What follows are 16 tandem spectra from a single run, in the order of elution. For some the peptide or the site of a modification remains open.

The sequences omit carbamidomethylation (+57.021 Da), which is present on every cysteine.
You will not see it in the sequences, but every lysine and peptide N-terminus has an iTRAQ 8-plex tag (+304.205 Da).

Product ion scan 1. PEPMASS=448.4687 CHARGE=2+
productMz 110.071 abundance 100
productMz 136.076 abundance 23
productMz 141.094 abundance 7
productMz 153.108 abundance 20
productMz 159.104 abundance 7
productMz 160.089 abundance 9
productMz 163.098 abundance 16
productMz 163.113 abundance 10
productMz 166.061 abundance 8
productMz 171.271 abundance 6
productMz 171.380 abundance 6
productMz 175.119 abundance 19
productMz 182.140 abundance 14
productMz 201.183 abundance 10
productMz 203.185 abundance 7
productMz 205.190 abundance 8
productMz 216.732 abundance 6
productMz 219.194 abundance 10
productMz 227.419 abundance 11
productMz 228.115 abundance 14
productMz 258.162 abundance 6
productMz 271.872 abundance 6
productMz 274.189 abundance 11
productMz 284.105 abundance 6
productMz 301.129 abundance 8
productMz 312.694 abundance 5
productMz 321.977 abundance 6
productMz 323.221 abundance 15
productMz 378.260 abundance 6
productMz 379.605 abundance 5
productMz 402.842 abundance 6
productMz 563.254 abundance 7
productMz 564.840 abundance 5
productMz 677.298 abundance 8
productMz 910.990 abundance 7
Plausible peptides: unknown

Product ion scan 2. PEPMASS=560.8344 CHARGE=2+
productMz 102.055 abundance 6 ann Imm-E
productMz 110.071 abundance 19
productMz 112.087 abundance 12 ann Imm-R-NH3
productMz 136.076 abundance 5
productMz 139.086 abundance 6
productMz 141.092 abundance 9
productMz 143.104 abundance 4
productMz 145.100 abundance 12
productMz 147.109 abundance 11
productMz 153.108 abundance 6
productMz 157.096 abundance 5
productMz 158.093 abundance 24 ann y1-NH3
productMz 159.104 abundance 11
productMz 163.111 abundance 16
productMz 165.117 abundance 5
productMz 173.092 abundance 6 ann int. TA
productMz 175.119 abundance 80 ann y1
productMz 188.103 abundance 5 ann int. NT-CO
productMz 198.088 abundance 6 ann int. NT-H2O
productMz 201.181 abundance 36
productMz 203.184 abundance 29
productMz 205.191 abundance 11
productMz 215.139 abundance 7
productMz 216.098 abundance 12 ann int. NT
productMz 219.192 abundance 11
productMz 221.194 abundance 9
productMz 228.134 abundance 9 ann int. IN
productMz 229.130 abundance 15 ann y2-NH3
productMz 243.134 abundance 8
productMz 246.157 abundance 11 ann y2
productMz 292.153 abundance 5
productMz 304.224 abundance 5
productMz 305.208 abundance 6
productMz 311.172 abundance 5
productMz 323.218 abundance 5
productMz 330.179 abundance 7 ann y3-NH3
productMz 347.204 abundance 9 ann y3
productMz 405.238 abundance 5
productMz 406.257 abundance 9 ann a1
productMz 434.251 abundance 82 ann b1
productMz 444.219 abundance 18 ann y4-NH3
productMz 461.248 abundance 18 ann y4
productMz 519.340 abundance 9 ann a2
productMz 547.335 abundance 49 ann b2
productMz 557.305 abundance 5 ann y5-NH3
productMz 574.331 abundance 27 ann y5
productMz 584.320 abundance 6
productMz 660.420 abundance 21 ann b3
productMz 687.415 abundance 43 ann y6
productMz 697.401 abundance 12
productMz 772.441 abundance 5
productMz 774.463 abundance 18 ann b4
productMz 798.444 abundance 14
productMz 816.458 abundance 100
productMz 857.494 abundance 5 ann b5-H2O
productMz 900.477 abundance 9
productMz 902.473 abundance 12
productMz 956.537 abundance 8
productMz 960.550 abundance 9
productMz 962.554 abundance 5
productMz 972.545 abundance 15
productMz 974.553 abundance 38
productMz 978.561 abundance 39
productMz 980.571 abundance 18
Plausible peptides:
  EIINTAR: 95%
Elemental formula: C41[13C]7H85N14[15N]O15
Monoisotopic mass: 1119.6555 Da
Mass error: -1.1 ppm
Share of listed intensity explained: 48%
Order not fixed by the main ion series: none

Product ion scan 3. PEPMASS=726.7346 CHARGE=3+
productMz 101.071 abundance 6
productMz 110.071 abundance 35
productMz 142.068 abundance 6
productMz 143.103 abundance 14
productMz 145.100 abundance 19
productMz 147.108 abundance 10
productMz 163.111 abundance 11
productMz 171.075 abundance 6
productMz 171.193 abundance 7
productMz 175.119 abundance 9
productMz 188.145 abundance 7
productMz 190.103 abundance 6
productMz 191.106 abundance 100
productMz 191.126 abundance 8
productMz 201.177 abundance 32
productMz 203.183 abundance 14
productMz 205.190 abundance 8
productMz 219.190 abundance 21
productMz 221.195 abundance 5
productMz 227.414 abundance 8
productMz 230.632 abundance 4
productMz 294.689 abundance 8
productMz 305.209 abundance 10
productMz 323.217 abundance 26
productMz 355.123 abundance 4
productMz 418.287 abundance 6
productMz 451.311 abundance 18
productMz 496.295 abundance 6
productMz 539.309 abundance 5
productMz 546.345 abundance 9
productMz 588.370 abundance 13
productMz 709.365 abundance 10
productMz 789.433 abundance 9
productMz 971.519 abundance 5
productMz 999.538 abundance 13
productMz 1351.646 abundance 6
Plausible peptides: no peptide assigned

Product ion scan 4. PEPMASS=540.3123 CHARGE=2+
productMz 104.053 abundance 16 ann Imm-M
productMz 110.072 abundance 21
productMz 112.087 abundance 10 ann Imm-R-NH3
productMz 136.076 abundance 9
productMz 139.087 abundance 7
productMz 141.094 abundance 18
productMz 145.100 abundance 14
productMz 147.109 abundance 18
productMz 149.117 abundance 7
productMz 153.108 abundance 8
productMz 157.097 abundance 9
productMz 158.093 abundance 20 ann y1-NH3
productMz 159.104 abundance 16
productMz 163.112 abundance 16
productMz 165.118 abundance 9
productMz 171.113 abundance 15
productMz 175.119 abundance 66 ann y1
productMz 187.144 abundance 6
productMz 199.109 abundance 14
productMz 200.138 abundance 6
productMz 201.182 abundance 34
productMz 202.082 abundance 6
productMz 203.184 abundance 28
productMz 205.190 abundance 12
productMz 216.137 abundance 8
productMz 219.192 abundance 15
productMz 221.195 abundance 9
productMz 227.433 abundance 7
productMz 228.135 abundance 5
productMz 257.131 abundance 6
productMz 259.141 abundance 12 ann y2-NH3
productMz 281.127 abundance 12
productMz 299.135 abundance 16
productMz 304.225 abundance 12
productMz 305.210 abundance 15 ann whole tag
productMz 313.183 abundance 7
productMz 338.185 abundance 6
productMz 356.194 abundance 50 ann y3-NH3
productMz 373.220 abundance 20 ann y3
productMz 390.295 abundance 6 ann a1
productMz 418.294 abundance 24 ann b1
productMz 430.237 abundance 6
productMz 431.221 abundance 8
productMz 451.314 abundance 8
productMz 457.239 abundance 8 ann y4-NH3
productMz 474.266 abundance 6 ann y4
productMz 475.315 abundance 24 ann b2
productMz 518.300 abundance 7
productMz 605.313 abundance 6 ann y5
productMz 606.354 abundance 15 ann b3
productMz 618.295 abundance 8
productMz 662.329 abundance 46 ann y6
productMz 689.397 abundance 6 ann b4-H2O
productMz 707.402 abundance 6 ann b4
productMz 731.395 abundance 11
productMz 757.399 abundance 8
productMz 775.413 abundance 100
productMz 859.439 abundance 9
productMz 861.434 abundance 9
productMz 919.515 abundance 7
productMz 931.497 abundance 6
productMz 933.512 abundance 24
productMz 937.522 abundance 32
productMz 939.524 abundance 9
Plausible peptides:
  LGMTPTR: 75%

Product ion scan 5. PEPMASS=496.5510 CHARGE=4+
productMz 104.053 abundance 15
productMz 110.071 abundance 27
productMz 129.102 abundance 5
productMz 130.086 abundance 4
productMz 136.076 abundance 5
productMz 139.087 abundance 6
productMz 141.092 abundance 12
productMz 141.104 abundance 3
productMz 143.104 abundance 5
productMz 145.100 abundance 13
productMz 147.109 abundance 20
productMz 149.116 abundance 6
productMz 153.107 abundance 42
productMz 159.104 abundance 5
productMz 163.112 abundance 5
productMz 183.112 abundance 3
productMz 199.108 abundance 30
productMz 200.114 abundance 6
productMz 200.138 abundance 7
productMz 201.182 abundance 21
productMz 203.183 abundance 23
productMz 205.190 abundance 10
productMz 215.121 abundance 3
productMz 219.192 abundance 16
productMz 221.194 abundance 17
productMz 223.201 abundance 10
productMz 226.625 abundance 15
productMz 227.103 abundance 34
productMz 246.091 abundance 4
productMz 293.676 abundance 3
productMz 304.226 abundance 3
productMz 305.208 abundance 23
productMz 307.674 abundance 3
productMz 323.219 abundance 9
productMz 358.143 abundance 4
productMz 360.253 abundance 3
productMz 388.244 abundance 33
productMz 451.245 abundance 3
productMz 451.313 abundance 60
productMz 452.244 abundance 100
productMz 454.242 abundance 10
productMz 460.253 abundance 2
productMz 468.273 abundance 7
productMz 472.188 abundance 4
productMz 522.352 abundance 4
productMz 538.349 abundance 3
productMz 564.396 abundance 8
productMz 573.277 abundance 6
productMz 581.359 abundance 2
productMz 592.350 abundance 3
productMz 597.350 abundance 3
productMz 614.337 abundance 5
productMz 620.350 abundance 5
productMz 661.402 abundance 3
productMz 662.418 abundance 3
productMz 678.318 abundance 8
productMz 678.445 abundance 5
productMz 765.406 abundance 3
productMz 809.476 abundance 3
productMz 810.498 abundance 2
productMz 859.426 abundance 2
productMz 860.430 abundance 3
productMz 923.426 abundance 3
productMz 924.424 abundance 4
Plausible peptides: no reliable match

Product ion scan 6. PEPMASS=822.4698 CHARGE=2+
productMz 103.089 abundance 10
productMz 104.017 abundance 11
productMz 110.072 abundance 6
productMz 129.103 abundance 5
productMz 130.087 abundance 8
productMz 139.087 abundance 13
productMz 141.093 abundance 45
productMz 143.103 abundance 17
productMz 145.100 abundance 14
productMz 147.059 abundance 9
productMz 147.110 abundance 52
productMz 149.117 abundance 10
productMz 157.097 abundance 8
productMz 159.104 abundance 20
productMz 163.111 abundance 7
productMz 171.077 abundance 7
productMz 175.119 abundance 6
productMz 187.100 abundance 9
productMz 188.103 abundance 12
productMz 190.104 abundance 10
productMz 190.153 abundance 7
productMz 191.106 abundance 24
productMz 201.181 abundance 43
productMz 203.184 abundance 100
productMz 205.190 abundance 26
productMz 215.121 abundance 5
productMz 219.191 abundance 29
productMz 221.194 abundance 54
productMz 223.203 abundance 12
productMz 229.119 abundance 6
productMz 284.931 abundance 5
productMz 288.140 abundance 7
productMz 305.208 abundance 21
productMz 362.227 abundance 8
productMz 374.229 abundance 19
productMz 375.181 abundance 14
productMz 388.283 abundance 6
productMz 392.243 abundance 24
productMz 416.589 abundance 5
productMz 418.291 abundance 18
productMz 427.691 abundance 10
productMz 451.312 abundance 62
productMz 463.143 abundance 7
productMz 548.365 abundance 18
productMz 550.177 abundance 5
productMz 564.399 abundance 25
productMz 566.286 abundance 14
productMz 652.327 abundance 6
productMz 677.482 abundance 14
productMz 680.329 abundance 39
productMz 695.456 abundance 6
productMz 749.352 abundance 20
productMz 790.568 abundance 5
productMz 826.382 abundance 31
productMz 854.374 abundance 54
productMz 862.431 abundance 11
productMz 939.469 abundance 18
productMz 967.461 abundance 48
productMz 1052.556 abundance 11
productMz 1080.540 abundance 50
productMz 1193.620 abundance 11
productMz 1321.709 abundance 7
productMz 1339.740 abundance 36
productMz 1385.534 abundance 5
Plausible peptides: none found

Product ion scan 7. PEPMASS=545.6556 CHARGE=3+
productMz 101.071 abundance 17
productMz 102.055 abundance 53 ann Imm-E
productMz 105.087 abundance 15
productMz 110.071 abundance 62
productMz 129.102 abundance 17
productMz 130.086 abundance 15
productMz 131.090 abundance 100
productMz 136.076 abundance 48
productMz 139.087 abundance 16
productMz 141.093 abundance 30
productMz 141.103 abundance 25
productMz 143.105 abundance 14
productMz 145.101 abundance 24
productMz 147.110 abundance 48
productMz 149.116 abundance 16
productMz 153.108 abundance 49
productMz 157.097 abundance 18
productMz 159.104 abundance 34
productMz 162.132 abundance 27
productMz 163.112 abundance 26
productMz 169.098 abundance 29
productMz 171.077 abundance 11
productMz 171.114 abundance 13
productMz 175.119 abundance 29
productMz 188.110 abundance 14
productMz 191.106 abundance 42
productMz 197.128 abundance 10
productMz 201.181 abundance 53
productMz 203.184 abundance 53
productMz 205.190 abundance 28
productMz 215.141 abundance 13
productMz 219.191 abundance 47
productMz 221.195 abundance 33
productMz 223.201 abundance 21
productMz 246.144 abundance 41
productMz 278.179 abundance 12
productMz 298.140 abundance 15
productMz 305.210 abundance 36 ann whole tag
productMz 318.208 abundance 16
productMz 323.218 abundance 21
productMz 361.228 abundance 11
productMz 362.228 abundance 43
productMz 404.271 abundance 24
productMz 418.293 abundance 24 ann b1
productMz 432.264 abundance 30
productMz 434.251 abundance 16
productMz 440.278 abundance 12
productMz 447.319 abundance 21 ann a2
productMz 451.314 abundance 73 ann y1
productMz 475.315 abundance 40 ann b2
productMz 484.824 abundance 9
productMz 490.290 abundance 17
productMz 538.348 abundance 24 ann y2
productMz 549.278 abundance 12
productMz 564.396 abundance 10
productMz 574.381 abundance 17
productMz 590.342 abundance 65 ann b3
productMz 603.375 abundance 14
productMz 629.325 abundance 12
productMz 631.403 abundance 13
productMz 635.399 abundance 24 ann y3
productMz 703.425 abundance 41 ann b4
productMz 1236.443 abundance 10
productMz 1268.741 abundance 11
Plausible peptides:
  LGDLPAEPSK: 95%
Elemental formula: C59[13C]14H123N17[15N]2O22
Monoisotopic mass: 1633.9500 Da
Mass error: -3.1 ppm
Share of listed intensity explained: 23%
Order not fixed by the main ion series: P5-E7

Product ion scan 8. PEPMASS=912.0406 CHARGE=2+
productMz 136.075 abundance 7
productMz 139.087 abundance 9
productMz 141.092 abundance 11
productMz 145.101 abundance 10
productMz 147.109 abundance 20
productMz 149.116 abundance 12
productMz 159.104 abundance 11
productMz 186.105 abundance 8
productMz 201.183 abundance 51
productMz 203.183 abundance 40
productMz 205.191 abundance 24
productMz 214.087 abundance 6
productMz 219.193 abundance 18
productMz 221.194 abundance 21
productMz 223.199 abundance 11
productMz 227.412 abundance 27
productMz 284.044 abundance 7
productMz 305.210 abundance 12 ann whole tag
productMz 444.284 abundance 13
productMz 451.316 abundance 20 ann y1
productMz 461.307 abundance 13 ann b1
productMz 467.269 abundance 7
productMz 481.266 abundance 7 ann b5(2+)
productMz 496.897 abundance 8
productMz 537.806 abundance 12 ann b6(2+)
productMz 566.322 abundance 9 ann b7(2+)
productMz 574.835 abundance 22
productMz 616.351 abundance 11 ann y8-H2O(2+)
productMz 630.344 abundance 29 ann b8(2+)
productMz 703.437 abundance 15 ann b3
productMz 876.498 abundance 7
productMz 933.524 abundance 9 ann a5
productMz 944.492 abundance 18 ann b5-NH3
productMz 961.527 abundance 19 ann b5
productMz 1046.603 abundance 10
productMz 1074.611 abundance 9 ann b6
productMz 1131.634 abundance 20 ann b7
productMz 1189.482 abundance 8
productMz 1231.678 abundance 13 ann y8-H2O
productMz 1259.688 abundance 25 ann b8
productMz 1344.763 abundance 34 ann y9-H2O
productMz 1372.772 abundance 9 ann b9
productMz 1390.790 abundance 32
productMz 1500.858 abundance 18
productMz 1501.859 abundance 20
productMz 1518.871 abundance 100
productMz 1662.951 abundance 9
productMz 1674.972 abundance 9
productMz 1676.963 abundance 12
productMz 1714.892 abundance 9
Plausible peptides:
  RLEEELGQLK: 85%
Elemental formula: C66[13C]14H139N21[15N]2O24
Monoisotopic mass: 1822.0774 Da
Mass error: -5.9 ppm
Share of listed intensity explained: 33%
Order not fixed by the main ion series: L2-E3

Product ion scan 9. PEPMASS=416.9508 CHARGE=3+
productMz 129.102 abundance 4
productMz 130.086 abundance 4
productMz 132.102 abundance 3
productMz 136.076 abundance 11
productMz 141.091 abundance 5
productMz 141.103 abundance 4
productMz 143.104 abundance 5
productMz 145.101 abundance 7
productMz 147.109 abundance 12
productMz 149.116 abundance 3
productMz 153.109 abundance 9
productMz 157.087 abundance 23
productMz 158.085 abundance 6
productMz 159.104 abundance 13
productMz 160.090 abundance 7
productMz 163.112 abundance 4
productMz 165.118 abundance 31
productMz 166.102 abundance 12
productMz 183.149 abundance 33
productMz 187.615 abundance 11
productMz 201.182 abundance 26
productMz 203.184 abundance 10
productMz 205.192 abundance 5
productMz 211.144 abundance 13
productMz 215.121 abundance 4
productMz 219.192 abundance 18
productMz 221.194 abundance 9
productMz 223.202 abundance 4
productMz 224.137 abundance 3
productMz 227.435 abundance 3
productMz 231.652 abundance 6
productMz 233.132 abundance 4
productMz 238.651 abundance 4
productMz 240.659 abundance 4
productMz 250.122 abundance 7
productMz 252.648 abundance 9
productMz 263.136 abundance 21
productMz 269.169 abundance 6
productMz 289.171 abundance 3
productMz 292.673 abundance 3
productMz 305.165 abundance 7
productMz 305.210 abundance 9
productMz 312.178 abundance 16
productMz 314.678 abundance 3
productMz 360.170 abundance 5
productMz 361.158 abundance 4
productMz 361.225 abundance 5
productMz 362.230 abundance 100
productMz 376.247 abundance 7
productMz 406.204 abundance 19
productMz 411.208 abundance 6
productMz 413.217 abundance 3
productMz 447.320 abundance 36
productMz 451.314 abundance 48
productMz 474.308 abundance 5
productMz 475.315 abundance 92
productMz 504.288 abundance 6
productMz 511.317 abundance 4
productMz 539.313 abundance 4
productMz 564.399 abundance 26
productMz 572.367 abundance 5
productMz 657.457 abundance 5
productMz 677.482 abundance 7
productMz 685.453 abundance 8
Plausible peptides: not identified

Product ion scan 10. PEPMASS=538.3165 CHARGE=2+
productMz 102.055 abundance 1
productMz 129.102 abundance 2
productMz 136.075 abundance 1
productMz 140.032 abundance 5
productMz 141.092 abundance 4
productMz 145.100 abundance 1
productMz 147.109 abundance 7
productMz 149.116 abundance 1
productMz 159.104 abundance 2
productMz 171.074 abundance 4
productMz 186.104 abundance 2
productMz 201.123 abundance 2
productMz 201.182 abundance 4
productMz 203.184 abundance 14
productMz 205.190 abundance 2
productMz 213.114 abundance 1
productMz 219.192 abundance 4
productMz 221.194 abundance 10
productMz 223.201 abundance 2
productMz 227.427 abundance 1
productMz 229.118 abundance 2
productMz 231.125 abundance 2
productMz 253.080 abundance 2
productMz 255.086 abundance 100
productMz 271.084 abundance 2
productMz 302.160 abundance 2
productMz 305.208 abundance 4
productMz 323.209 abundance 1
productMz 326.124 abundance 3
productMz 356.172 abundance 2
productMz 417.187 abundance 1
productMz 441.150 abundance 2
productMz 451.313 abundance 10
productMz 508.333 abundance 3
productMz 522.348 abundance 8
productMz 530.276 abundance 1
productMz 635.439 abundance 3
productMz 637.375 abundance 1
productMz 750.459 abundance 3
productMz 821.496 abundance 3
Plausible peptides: unknown

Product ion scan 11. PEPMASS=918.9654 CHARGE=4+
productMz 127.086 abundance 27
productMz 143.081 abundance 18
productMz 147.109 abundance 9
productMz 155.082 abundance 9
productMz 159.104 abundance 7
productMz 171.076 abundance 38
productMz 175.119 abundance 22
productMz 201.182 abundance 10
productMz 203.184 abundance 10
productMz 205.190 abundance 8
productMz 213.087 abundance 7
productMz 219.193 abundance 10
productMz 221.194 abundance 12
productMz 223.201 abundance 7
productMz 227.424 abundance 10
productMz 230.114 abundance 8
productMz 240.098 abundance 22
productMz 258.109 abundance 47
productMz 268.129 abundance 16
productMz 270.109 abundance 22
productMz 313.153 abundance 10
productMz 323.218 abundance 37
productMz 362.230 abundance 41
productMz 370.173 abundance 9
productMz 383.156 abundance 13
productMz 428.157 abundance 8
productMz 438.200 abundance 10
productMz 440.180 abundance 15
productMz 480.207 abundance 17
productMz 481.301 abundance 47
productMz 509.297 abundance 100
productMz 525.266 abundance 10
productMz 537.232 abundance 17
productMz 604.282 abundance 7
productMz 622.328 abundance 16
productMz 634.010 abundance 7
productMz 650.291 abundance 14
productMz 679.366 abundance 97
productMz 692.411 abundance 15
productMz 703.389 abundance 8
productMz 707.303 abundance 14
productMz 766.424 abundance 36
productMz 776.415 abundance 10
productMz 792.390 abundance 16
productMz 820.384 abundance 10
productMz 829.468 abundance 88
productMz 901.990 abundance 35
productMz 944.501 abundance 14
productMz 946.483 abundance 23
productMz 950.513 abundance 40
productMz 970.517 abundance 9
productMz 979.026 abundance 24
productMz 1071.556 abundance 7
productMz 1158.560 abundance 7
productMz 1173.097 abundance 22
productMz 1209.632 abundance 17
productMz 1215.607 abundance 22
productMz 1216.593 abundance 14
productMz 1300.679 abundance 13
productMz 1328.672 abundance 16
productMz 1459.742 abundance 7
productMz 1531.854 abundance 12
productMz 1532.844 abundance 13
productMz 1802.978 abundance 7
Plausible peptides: not identified

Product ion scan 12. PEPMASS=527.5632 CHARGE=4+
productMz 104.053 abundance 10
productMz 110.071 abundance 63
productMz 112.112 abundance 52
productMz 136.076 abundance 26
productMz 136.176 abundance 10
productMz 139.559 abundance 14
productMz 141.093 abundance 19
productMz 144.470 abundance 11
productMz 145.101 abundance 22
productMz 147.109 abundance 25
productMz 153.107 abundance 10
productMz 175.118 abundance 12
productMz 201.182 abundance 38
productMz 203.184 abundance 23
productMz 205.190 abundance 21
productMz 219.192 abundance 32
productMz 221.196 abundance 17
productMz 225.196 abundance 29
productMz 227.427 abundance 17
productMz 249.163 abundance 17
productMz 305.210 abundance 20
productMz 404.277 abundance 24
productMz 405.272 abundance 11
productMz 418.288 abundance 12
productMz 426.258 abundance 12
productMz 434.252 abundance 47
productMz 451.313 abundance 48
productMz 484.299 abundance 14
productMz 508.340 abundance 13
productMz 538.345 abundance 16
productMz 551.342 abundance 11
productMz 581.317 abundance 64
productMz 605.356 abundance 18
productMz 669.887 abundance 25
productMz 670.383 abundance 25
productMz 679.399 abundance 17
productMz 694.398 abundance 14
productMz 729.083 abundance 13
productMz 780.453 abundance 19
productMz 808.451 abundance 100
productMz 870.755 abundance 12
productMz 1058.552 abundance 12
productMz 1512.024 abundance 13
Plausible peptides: not identified

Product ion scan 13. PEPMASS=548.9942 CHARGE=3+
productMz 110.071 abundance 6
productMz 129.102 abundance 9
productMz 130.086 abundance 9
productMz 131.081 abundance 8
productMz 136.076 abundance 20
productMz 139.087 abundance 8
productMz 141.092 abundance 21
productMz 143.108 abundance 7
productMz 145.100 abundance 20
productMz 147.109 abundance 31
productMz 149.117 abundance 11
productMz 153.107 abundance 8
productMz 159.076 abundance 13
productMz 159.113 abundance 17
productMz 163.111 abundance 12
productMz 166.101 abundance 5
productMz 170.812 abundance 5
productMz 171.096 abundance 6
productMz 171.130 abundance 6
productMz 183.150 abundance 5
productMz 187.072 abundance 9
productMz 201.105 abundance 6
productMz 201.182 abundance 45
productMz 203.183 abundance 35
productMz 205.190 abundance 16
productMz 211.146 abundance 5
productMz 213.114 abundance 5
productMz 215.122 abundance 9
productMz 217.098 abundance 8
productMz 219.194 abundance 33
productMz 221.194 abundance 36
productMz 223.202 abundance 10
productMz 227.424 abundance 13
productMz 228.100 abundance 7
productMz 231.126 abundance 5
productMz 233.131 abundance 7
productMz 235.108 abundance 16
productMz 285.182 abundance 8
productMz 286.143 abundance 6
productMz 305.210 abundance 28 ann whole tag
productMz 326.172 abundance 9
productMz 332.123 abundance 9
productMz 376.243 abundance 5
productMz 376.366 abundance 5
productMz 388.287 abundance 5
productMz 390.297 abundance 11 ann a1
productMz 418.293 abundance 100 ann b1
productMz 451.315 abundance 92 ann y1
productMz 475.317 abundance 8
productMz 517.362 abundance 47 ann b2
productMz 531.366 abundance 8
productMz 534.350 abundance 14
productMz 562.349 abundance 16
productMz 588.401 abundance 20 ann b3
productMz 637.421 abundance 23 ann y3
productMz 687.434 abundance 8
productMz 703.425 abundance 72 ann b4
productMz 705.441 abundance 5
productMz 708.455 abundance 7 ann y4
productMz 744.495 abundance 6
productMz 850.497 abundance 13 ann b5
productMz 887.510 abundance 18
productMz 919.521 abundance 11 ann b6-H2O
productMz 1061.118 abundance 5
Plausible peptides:
  IVADFSASVK: 95%
Elemental formula: C61[13C]14H125N17[15N]2O21
Monoisotopic mass: 1643.9708 Da
Mass error: -6.1 ppm
Share of listed intensity explained: 40%
Order not fixed by the main ion series: S8-V9

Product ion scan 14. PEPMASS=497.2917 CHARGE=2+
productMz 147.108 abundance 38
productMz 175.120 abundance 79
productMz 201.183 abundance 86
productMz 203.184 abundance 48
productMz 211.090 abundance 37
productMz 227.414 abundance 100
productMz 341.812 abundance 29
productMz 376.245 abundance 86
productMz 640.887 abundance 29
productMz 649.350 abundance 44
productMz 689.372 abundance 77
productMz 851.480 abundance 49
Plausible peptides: not identified

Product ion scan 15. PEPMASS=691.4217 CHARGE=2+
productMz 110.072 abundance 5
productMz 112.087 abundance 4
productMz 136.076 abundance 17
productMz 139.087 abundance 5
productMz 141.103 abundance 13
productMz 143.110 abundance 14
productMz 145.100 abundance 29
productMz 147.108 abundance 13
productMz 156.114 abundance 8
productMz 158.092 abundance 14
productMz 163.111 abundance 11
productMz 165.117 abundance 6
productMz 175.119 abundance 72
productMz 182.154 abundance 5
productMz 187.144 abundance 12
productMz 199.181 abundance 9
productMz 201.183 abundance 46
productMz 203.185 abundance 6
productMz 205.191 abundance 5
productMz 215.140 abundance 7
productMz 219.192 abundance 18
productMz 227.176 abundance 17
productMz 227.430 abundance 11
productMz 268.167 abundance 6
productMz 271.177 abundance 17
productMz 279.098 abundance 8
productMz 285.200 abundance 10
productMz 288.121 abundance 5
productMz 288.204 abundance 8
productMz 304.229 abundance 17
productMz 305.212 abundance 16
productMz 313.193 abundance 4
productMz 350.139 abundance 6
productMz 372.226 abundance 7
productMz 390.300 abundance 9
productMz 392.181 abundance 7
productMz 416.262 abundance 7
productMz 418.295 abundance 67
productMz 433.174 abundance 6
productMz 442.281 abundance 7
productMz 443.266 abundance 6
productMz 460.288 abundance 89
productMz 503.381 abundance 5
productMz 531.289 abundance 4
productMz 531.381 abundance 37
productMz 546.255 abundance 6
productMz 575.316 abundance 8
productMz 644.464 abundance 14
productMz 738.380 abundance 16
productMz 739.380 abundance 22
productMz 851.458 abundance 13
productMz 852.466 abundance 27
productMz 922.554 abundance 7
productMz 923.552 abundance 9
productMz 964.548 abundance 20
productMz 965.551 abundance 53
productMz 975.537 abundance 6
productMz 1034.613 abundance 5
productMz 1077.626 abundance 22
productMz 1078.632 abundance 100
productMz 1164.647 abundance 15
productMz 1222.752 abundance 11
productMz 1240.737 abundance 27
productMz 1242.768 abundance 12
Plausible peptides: no reliable match

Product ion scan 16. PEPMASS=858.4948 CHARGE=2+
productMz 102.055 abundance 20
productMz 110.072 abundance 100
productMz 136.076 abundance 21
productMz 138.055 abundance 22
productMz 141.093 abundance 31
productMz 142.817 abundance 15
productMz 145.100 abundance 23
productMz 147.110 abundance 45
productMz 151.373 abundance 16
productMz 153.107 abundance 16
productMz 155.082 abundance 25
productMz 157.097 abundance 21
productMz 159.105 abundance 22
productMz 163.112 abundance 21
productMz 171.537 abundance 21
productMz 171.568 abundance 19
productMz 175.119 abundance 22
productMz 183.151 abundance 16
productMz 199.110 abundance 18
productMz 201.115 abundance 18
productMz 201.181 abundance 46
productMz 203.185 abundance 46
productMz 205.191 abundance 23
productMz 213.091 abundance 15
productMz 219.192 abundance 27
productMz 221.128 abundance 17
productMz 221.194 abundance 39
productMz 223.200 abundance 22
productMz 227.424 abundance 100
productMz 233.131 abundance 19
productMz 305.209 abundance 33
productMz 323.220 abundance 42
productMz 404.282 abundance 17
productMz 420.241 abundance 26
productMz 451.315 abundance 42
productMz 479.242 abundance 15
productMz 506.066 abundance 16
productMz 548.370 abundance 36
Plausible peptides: unknown

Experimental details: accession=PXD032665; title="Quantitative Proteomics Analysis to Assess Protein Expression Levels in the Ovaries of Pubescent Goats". Organism(s): Capra hircus. Conditions of this sample: strain: Anhui white goat; material: ovary; itraq mix: prepubertal and pubertal ovaries. Proteolysis: trypsin. The mass spectrometer was Q Exactive HF.